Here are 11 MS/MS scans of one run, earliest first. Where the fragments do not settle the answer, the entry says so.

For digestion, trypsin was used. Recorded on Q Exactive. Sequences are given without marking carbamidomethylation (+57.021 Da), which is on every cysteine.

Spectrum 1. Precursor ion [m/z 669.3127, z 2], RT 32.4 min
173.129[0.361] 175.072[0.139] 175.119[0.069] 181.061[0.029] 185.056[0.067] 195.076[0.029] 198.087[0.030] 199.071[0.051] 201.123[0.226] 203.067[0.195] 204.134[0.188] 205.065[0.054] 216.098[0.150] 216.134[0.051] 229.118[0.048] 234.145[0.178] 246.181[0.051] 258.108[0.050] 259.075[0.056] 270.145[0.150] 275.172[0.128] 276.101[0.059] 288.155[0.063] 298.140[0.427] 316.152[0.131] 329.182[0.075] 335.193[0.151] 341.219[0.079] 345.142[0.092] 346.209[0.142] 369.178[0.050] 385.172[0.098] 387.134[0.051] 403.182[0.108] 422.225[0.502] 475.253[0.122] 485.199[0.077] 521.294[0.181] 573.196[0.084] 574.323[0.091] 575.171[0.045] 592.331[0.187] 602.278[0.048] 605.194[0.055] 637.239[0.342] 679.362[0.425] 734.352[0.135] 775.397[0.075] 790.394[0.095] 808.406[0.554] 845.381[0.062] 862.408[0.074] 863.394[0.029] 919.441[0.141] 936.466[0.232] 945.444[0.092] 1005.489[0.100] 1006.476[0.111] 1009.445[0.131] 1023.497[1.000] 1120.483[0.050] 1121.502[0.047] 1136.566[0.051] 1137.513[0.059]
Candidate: SLQM[Oxidation]QCVEAAGK
Probability correct: 99%
PTMs: oxidation on M4 | Formula: C53H92N16O20S2
Explained peaks: 173.129 a2 | 201.123 b2 | 204.134 y2 | 275.172 y3 | 329.182 b3 | 346.209 y4 | 475.253 y5 | 574.323 y6 | 734.352 y7 | 862.408 y8 | 945.444 y9-CH4SO | 1009.445 y9 | 1120.483 y10-NH3 | 1137.513 y10

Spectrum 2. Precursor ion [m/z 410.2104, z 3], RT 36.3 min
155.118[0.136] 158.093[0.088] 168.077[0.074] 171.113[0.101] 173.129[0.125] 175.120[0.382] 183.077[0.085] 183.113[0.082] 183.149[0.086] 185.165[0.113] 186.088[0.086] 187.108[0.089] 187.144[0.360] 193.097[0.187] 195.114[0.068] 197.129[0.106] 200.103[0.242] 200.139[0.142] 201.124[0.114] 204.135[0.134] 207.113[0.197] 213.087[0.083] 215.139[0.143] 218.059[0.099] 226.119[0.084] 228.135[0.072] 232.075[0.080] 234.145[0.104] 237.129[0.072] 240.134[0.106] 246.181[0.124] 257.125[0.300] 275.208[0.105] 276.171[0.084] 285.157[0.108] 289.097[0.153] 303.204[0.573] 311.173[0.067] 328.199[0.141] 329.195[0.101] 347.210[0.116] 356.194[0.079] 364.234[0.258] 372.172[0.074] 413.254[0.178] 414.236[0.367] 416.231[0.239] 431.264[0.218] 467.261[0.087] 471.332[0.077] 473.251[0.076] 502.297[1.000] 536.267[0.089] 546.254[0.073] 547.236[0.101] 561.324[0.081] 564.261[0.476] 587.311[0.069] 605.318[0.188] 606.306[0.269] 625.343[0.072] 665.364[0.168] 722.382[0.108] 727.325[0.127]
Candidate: KFACGYAQGVK
Probability correct: 99%
PTMs: only the fixed ones | Formula: C55H85N15O15S
Explained peaks: 246.181 y2 | 257.125 internal AQG | 276.171 b2 | 285.157 internal QGV | 289.097 internal ACG | 303.204 y3 | 329.195 b3-H2O | 347.210 b3 | 356.194 internal AQGV | 413.254 y4-H2O | 414.236 y4-NH3 | 431.264 y4 | 502.297 y5 | 536.267 a5 | 546.254 b5-H2O | 547.236 b5-NH3 | 564.261 b5 | 665.364 y6 | 722.382 y7 | 727.325 b6

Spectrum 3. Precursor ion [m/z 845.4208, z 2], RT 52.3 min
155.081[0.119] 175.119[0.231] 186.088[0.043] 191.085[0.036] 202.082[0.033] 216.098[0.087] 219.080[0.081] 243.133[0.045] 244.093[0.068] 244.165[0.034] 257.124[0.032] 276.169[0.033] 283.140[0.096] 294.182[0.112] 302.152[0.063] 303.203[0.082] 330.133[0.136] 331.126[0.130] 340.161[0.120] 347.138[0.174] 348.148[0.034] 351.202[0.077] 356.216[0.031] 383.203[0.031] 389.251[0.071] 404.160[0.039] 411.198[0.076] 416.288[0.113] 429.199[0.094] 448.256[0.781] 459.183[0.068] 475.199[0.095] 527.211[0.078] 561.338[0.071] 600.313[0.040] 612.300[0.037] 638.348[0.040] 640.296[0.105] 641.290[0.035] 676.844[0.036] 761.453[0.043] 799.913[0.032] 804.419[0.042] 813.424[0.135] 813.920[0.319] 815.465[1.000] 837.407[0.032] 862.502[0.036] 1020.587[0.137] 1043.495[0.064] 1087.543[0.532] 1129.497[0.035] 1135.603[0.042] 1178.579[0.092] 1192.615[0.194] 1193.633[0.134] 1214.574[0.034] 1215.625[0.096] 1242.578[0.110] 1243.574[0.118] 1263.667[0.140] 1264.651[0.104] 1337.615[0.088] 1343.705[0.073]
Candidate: M[Oxidation]AQGAKPGEGGELPGFK
Probability correct: 99%
PTMs: oxidation on M1 | Formula: C73H116N20O24S
Explained peaks: 155.081 b2-CH4SO | 191.085 a2 | 219.080 b2 | 244.093 internal GEG | 257.124 internal AQG | 276.169 y2-H2O | 283.140 b3-CH4SO | 294.182 y2 | 302.152 internal PGF | 340.161 b4-CH4SO | 347.138 b3 | 351.202 y3 | 404.160 b4 | 411.198 b5-CH4SO | 448.256 y4 | 475.199 b5 | 527.211 internal PGEGGE | 561.338 y5 | 804.419 y8 | 1087.543 y11 | 1129.497 b12 | 1178.579 b13-CH4SO | 1215.625 y12 | 1242.578 b13 | 1243.574 b13 iso1 | 1343.705 y14

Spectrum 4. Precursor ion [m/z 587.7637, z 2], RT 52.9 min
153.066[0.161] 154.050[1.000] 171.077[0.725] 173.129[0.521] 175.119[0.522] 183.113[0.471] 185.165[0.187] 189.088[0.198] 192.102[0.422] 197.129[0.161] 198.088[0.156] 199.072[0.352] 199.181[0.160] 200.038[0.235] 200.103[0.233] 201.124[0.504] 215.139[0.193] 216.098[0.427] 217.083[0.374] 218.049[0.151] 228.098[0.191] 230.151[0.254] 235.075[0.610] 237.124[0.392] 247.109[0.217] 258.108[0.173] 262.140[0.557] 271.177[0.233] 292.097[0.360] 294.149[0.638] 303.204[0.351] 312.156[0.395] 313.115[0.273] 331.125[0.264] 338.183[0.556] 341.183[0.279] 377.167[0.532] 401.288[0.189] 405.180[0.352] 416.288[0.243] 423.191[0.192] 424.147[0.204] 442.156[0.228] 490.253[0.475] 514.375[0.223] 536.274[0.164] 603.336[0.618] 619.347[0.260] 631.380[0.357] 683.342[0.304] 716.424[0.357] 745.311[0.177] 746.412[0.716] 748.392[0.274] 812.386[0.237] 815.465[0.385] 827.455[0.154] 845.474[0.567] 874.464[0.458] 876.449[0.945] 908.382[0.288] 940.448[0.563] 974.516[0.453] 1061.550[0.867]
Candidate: SM[Oxidation]GAEFLEM[Oxidation]K
Probability correct: 90%
PTMs: oxidation on M2 and oxidation on M9 | Formula: C49H79N11O18S2
Explained peaks: 171.077 b2-CH4SO | 228.098 b3-CH4SO | 230.151 y2-CH4SO | 235.075 b2 | 292.097 b3 | 294.149 y2 | 405.180 y3-H2O | 423.191 y3 | 536.274 y4 | 619.347 y5-CH4SO | 683.342 y5 | 748.392 y6-CH4SO | 812.386 y6 | 876.449 y8-CH4SO | 940.448 y8

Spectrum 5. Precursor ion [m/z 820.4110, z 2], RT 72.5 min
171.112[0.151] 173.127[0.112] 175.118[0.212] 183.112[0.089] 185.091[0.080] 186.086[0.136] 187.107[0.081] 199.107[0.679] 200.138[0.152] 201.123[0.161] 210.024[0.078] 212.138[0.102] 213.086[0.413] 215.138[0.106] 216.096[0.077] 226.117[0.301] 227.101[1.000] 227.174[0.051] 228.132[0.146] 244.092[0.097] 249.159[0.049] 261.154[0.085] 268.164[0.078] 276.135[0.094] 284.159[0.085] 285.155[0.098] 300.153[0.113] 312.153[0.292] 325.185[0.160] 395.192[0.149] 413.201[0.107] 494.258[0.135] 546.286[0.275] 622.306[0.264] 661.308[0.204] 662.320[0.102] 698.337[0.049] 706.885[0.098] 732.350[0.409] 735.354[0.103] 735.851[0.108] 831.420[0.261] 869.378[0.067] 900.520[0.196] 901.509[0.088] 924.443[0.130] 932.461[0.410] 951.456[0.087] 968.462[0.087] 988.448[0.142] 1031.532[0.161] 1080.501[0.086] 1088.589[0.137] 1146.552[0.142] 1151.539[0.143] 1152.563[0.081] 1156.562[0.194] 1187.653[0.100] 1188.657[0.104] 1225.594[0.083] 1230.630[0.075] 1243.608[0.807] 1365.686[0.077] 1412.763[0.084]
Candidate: GIPEPDVTVADGNVEK
Probability correct: 99%
PTMs: none | Formula: C70H114N18O27
Explained peaks: 171.112 b2 | 244.092 internal ADG | 268.164 b3 | 312.153 internal PDV | 413.201 internal PDVT | 494.258 b5 | 546.286 y5 | 622.306 y12++ | 661.308 y6 | 732.350 y7 | 735.354 y14++ | 735.851 y14++ iso1 | 831.420 y8 | 932.461 y9 | 1031.532 y10 | 1146.552 y11 | 1151.539 b12 | 1225.594 y12-H2O | 1243.608 y12

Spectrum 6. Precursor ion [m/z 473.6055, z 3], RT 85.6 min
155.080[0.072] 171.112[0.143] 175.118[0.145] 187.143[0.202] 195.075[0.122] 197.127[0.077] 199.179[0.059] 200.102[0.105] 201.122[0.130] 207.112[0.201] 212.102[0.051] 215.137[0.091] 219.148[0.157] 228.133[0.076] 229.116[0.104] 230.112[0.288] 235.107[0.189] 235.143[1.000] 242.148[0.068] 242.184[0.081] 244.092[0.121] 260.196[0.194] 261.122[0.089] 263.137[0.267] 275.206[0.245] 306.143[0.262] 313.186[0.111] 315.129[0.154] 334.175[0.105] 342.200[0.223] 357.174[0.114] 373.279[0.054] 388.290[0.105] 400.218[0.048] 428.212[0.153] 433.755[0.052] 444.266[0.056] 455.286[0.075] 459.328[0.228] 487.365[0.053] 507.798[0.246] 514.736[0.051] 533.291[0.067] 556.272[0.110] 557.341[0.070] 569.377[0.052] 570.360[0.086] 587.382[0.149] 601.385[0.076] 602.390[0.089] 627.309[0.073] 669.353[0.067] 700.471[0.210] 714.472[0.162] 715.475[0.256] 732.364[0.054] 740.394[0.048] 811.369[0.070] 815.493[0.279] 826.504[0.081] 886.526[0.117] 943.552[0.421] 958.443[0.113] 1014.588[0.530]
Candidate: K[Acetyl]AYAQEALEILK
Probability correct: 45%
Lower-ranked matches: [Acetyl]-KAYAQEALEILK, probability 30%
Localization is not certain.
Explained peaks for the leading candidate: 187.143 y3++ | 230.112 b4-NH3++ | 242.148 b2 | 242.184 y2-H2O | 260.196 y2 | 306.143 internal AYA | 373.279 y3 | 507.798 y9++ | 815.493 y7 | 943.552 y8 | 1014.588 y9

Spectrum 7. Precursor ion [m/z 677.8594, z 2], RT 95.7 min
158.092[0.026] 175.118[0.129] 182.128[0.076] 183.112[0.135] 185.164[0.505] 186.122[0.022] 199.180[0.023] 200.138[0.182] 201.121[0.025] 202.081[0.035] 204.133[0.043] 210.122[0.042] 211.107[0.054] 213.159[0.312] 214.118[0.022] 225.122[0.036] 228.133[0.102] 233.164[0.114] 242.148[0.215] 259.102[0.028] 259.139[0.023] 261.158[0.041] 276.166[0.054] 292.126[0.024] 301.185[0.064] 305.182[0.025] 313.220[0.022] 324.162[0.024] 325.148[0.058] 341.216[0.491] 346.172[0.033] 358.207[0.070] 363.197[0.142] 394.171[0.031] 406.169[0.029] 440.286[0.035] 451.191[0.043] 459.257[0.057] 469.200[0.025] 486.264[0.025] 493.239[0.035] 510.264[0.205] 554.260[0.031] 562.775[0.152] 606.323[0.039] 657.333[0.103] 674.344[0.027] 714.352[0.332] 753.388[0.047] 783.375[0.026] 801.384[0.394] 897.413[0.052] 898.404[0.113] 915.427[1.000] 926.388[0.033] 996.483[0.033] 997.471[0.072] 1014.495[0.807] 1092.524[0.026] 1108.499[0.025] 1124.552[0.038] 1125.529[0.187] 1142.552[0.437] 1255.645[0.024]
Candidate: VLQVNSGFFSTR
Probability correct: 99%
PTMs: none | Formula: C61H95N17O18
Explained peaks: 158.092 y1-NH3 | 175.118 y1 | 185.164 a2 | 186.122 internal VN-CO | 200.138 internal QV-CO | 202.081 internal NS | 213.159 b2 | 214.118 internal VN | 228.133 internal QV | 242.148 internal LQ | 259.102 internal NSG | 259.139 y2-NH3 | 276.166 y2 | 292.126 internal SGF | 313.220 a3 | 341.216 b3 | 346.172 y3-NH3 | 363.197 y3 | 406.169 internal NSGF | 440.286 b4 | 493.239 y4-NH3 | 510.264 y4 | 562.775 y10-H2O++ | 657.333 y5 | 714.352 y6 | 783.375 y7-H2O | 801.384 y7 | 897.413 y8-H2O | 898.404 y8-NH3 | 915.427 y8 | 996.483 y9-H2O | 997.471 y9-NH3 | 1014.495 y9 | 1124.552 y10-H2O | 1125.529 y10-NH3 | 1142.552 y10 | 1255.645 y11

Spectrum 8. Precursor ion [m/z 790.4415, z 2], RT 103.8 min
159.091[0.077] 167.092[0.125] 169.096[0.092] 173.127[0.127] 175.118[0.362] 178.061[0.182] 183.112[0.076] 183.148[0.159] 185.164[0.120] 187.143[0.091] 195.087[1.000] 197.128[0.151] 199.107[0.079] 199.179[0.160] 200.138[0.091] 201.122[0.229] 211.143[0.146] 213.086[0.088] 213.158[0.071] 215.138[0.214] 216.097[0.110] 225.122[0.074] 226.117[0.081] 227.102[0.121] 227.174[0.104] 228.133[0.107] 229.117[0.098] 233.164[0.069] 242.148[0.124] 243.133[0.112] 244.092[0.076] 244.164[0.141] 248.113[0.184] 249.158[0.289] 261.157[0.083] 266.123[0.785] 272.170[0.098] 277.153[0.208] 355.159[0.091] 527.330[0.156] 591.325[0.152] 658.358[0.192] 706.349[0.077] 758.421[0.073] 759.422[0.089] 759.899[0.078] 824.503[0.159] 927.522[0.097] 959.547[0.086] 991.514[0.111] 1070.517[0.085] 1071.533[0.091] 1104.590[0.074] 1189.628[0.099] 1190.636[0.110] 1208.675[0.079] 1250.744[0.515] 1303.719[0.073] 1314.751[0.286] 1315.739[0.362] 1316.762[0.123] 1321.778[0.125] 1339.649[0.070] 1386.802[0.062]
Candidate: GHAPLLTALDIGVM[Oxidation]R
Probability correct: 99%
PTMs: oxidation on M14 | Formula: C69H118N20O20S
Explained peaks: 167.092 a2 | 175.118 y1 | 195.087 b2 | 248.113 b3-H2O | 266.123 b3 | 527.330 y5-CH4SO | 591.325 y5 | 706.349 y6 | 927.522 y9-CH4SO | 991.514 y9 | 1104.590 y10 | 1250.744 y12-CH4SO | 1314.751 y12 | 1321.778 y13-CH4SO

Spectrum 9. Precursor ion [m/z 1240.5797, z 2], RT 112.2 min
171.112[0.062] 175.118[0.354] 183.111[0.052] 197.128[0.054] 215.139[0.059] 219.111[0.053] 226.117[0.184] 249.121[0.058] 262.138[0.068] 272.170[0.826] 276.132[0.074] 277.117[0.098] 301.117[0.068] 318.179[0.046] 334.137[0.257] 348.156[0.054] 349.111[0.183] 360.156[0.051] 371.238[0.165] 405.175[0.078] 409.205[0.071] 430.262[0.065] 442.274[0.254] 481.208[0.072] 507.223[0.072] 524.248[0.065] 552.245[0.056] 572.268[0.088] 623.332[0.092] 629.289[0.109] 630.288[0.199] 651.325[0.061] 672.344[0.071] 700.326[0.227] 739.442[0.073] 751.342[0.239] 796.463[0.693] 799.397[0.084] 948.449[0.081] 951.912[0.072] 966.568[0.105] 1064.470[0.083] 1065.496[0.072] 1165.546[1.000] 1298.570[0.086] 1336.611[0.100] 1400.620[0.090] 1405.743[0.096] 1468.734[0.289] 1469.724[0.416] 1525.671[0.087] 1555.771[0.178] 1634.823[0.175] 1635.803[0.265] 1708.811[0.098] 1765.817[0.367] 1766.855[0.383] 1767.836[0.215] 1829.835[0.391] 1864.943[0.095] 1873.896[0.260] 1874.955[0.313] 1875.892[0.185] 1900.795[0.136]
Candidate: FDGFAVAGCSPEEM[Oxidation]GIGPSIAVPR
Probability correct: 90%
PTMs: oxidation on M14 | Formula: C108H166N28O35S2
Explained peaks: 175.118 y1 | 272.170 y2 | 276.132 internal GFA | 318.179 internal FAV | 371.238 y3 | 442.274 y4 | 739.442 y7 | 796.463 y8 | 966.568 y10 | 1468.734 y14 | 1469.724 y14 iso1 | 1555.771 y15

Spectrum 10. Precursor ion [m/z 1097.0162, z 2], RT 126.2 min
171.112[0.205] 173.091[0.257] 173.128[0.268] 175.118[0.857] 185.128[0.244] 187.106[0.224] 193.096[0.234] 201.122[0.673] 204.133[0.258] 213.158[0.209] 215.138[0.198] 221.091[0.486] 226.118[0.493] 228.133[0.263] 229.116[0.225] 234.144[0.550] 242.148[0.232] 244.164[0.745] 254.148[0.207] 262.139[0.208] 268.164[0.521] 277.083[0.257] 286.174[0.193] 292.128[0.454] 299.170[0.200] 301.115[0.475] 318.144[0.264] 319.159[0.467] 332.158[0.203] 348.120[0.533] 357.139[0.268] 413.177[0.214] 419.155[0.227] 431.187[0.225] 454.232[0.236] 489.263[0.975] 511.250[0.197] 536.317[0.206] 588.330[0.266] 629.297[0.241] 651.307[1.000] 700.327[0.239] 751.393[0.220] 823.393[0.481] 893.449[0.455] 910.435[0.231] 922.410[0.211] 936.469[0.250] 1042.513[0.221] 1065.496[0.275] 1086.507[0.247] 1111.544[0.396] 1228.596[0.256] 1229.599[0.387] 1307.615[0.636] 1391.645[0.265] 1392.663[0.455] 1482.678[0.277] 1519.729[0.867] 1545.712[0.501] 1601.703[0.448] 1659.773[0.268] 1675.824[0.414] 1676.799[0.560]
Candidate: VAM[Oxidation]EAGVGSM[Oxidation]WYQYVGLDGK
Probability correct: 90%
PTMs: oxidation on M3 and oxidation on M10 | Formula: C97H145N23O31S2
Explained peaks: 171.112 b2 | 187.106 y2-NH3 | 204.133 y2 | 254.148 b3-CH4SO | 318.144 b3 | 319.159 y3 | 489.263 y5 | 511.250 b6-CH4SO | 588.330 y6 | 751.393 y7 | 1042.513 y9 | 1228.596 y10 | 1229.599 y10 iso1

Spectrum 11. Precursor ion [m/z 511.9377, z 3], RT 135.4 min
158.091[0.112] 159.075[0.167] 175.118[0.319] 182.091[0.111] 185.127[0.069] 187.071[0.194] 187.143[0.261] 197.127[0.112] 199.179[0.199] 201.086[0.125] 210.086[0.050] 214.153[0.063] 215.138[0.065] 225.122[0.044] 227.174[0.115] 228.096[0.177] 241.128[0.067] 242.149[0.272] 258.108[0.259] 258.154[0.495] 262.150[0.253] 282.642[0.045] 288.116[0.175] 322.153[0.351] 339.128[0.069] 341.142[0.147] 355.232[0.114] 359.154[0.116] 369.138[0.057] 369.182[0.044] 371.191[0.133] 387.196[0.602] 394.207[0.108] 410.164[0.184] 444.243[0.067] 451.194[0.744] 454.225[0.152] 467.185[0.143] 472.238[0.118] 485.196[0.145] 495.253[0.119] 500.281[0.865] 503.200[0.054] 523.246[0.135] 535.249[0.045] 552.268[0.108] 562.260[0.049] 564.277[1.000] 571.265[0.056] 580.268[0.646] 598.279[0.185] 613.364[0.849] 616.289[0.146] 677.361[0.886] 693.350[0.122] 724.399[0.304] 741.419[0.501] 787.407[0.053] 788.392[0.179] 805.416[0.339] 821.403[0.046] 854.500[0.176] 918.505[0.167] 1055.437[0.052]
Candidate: GSTGEALLQLLEM[Oxidation]R
Probability correct: 99%
PTMs: oxidation on M13 | Formula: C64H112N18O23S
Explained peaks: 158.091 y1-NH3 | 175.118 y1 | 228.096 b3-H2O | 258.108 internal GEA | 258.154 y2-CH4SO | 282.642 y4++ | 288.116 internal TGE | 322.153 y2 | 355.232 internal LLQ | 359.154 internal TGEA | 371.191 internal GEAL | 387.196 y3-CH4SO | 394.207 y6-H2O++ | 451.194 y3 | 485.196 b6-H2O | 500.281 y4-CH4SO | 564.277 y4 | 598.279 b7-H2O | 613.364 y5-CH4SO | 616.289 b7 | 677.361 y5 | 741.419 y6-CH4SO | 787.407 y6-H2O | 788.392 y6-NH3 | 805.416 y6 | 854.500 y7-CH4SO | 918.505 y7